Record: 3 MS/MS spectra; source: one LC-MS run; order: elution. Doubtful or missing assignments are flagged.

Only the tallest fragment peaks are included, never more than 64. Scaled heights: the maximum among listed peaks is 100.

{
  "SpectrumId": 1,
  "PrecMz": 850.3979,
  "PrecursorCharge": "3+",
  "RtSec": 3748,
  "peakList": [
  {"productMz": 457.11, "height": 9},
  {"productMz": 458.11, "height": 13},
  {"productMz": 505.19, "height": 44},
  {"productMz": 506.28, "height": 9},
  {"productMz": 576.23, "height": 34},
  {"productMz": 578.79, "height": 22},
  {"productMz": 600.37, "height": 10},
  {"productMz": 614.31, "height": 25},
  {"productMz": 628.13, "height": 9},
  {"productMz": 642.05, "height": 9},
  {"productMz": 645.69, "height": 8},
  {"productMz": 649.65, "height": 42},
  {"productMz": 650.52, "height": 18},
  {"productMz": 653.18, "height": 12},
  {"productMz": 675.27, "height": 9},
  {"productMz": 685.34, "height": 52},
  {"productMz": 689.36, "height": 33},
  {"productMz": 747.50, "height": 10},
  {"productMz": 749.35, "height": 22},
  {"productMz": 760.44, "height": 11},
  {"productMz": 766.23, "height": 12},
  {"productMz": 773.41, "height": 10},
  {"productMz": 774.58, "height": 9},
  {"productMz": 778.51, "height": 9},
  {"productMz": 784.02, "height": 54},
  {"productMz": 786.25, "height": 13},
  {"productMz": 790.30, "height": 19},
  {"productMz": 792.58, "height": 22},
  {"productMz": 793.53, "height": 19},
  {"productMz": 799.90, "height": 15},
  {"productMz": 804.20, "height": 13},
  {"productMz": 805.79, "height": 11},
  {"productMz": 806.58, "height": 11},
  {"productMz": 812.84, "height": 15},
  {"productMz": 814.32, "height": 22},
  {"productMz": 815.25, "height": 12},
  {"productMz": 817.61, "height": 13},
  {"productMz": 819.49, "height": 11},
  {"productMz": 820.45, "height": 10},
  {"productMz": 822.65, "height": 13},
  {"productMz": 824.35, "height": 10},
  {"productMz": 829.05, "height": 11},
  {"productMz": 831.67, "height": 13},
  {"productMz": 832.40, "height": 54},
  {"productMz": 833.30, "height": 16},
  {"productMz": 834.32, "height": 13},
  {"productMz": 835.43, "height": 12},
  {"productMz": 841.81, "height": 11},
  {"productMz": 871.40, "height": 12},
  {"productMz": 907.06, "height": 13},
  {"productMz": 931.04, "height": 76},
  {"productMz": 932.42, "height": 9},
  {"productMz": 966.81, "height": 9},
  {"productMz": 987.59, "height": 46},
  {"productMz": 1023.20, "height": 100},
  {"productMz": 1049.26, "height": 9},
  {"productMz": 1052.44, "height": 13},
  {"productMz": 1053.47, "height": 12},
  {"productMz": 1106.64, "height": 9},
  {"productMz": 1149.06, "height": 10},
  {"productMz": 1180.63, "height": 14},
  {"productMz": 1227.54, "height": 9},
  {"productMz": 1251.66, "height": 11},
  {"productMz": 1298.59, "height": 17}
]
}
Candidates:
- [+304.2071]-YEGSGEDGGAAAQSLYIAN[+0.9840]HAY | 0.85
- none of these | 0.15
Calculated monoisotopic mass: 2548.1679 Da
Precursor error: +1.6 ppm
Species: Homo sapiens
Fragment ions: 505.19 y4, 576.23 y5 +A, 689.36 y6 +I, 1052.44 y9 +SLY, 1180.63 y10 +Q, 1251.66 y11 +A, 1227.54 b10, 1298.59 b11 +A, 649.65 b11(2+), 685.34 b12(2+) +A, 749.35 b13(2+) +Q, 931.04 b16(2+) +SLY, 987.59 b17(2+) +I, 1023.20 b18(2+) +A, 1149.06 b20(2+) +N[+0.9840]H, 784.02 b14-H2O(2+), 506.28 y4 isotope

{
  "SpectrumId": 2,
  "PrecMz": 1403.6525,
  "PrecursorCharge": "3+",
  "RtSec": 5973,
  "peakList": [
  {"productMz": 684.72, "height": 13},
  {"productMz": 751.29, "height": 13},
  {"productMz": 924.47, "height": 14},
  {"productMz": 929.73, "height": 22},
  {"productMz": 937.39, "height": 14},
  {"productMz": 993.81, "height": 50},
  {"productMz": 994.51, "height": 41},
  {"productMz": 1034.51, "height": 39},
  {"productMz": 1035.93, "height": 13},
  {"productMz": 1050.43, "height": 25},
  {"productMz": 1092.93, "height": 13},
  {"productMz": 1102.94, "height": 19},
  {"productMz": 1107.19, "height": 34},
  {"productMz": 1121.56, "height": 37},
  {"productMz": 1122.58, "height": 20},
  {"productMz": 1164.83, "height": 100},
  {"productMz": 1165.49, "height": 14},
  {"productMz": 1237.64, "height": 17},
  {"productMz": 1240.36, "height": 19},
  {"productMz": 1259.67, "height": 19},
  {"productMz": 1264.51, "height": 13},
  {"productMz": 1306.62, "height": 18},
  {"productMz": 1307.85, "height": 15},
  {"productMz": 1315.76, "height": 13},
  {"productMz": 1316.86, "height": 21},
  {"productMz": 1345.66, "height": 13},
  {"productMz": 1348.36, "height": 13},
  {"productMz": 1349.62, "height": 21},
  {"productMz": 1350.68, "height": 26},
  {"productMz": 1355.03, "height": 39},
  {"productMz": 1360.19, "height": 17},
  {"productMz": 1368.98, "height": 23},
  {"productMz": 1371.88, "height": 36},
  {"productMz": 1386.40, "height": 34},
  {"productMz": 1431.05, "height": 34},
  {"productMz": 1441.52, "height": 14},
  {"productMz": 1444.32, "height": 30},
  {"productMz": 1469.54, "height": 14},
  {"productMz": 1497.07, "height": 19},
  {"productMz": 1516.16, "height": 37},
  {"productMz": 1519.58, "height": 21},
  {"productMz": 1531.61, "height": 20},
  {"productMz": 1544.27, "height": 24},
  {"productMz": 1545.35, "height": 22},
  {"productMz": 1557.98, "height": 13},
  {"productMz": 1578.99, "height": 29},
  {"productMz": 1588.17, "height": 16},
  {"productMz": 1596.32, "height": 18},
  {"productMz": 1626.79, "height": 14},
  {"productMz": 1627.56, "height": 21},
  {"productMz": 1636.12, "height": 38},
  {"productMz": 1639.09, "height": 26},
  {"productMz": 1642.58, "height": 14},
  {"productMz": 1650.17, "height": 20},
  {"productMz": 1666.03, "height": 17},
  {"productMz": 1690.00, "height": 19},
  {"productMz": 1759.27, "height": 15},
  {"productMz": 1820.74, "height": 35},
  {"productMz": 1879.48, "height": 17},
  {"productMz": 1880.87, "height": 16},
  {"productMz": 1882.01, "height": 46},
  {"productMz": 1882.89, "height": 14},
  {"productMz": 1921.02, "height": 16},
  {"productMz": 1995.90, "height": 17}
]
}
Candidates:
- [+304.2071]-EHFC[+57.0215]DYTEDELNEILN[+0.9840]GMDEVLDSPEDLEK[+304.2071] isolated at M+1 | 0.65
- [+304.2071]-EHFC[+57.0215]DYTEDELN[+0.9840]EILNGMDEVLDSPEDLEK[+304.2071] isolated at M+1 | 0.10
- none of these | 0.25
Fragment ions, assuming the first: 937.39 y5, 1034.51 y6 +P, 1121.56 y7 +S, 1349.62 y9 +LD, 1880.87 y14, 1995.90 y15 +N[+0.9840], 1666.03 y26(2+), 751.29 b9(2+), 993.81 b13(2+), 1050.43 b14(2+) +I, 1107.19 b15(2+) +L, 1164.83 b16(2+) +N[+0.9840], 1544.27 b23(2+), 1588.17 b24(2+) +S, 1636.12 b25(2+) +P, 1122.58 y7 isotope

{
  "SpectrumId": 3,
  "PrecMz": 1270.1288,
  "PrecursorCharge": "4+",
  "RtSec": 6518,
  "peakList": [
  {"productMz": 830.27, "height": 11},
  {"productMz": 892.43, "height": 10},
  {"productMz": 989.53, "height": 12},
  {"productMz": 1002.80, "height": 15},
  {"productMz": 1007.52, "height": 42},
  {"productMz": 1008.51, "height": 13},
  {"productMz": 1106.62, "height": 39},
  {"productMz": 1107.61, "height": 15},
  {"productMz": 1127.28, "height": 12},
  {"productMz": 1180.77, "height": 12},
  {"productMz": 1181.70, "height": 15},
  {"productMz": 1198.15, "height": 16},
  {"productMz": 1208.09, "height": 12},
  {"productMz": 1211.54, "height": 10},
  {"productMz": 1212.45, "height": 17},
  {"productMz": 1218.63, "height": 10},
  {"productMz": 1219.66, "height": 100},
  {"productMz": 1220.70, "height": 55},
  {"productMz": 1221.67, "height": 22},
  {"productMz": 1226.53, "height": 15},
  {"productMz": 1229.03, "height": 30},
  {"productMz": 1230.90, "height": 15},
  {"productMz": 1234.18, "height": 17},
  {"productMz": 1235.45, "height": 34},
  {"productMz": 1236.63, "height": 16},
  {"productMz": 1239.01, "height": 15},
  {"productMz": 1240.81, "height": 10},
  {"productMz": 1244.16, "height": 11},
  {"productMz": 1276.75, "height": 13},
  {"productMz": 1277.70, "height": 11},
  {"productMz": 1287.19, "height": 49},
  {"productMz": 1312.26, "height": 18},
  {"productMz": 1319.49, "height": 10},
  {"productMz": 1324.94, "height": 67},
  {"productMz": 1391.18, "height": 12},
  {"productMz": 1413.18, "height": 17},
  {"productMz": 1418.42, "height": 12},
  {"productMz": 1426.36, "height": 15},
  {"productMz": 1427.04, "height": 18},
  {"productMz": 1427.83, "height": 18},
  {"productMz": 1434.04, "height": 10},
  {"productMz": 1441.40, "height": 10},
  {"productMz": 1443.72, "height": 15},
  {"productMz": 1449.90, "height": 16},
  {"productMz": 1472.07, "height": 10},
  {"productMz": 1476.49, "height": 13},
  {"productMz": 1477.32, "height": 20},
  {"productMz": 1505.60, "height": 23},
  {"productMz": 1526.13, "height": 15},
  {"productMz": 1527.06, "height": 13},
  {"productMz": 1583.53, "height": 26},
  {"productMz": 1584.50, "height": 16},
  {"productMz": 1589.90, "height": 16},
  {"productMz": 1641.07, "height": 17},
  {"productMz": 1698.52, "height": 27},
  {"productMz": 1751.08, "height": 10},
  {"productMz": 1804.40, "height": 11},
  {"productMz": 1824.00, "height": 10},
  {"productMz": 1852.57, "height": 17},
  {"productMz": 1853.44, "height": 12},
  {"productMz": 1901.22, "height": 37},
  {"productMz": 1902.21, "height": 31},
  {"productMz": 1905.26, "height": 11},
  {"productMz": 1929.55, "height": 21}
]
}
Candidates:
- [+304.2071]-EESLEDVLGPPPDNDDVVNDFDIEDEVVEVENREENLLK[+304.2071] isolated at M+1 | 0.65
- [+304.2071]-EESLEDVLGPPPDNDDVVNDFDIEDEVVEVENREEN[+0.9840]LLK[+304.2071] | 0.10
- [+304.2071]-EESLEDVLGPPPDNDDVVNDFDIEDEVVEVEN[+0.9840]REENLLK[+304.2071] | 0.05
- none of these | 0.20
A deamidated peptide is hard to tell from a heavier isotope of the unmodified one.
Species: Homo sapiens
Fragment ions, assuming the first: 1002.80 y14(2+), 1312.26 y19(2+), 1427.04 y21(2+) +ND, 1526.13 y23(2+) +VV, 1583.53 y24(2+) +D, 1641.07 y25(2+) +D, 1852.57 y29(2+), 1235.45 y29(3+), 1901.22 y30(2+) +P, 1929.55 y31(2+) +G, 1505.60 y37(3+), 892.43 b5, 1007.52 b6 +D, 1106.62 b7 +V, 1219.66 b8 +L, 1276.75 b9 +G, 989.53 b6-H2O, 1218.63 b20-H2O(2+), 1476.49 y22(2+) or y36(3+), 1008.51 b6 isotope, 1107.61 b7 isotope, 1220.70 b8 isotope, 1277.70 b9 isotope

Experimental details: Source organism: Homo sapiens. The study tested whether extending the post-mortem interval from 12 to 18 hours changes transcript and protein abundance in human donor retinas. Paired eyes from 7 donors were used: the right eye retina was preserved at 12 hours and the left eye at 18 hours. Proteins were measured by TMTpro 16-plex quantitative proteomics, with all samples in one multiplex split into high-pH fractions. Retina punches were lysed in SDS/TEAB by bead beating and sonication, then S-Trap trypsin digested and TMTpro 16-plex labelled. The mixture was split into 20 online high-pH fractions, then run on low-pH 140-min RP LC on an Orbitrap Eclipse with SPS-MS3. Conditions of this sample: material: retina (macular punch inferior to fovea); mixed in multiplex: post-mortem interval 12 h and 18 h, 7 donors; fraction: high pH fraction 17% acetonitrile. Proteins were subjected to digestion with trypsin. Instrument: Orbitrap Eclipse; fragmentation: CID. Fragment tolerance: 0.5 m/z.